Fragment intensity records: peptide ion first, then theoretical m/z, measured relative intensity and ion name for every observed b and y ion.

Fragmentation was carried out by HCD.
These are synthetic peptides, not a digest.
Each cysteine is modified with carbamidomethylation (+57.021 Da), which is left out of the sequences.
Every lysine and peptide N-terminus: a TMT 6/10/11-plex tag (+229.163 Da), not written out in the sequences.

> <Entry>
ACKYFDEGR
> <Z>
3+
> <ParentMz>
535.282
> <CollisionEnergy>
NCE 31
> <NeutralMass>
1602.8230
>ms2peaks
mass=175.119;height=10 = y1
mass=232.140;height=35 = y2
mass=301.207;height=2 = b1
mass=361.183;height=48 = y3
mass=409.752;height=7 = b3++
mass=476.210;height=1 = y4
mass=491.283;height=8 = b4++
mass=564.817;height=8 = b5++
mass=572.303;height=1 = y7++
mass=622.331;height=100 = b6++
mass=652.319;height=5 = y8++
mass=686.852;height=41 = b7++
mass=715.363;height=15 = b8++
mass=786.342;height=2 = y6
END

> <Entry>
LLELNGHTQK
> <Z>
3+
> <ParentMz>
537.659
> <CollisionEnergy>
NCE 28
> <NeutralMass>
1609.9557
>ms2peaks
mass=303.195;height=3 = y3++
mass=343.254;height=4 = b1
mass=371.724;height=26 = y4++
mass=376.276;height=30 = y1
mass=400.235;height=15 = y5++
mass=456.338;height=6 = b2
mass=457.256;height=6 = y6++
mass=503.798;height=54 = b7++
mass=504.334;height=51 = y2
mass=513.798;height=13 = y7++
mass=554.322;height=47 = b8++
mass=585.381;height=22 = b3
mass=605.382;height=100 = y3
mass=618.351;height=10 = b9++
mass=634.862;height=6 = y9++
mass=698.465;height=13 = b4
mass=812.508;height=16 = b5
mass=869.529;height=43 = b6
mass=1006.588;height=4 = b7
END

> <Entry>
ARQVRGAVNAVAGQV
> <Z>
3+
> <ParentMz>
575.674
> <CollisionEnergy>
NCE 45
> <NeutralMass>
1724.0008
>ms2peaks
mass=118.086;height=14 = y1
mass=246.145;height=2 = y2
mass=301.207;height=3 = b1
mass=303.166;height=1 = y3
mass=420.772;height=6 = b5++
mass=449.283;height=3 = b6++
mass=457.308;height=3 = b2
mass=484.801;height=4 = b7++
mass=534.335;height=9 = b8++
mass=585.367;height=2 = b3
mass=591.357;height=100 = b9++
mass=626.875;height=62 = b10++
mass=676.410;height=21 = b11++
mass=684.435;height=1 = b4
mass=711.928;height=7 = b12++
mass=740.439;height=10 = b13++
mass=804.468;height=1 = b14++
mass=1181.706;height=1 = b9
END

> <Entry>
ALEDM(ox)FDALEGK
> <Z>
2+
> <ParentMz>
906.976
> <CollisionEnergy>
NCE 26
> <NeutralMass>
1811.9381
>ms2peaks
mass=301.207;height=37 = b1
mass=376.276;height=15 = y1
mass=414.291;height=29 = b2
mass=433.297;height=77 = y2
mass=543.334;height=37 = b3
mass=562.340;height=34 = y3
mass=658.361;height=96 = b4
mass=675.424;height=18 = y4
mass=746.461;height=100 = y5
mass=805.396;height=8 = b5
mass=861.488;height=27 = y6
mass=952.465;height=8 = b6
mass=1008.556;height=14 = y7
mass=1067.492;height=55 = b7
mass=1138.529;height=10 = b8
mass=1155.592;height=38 = y8
mass=1251.613;height=11 = b9
mass=1270.619;height=16 = y9
mass=1380.655;height=22 = b10
mass=1399.661;height=11 = y10
mass=1437.677;height=5 = b11
mass=1512.745;height=10 = y11
END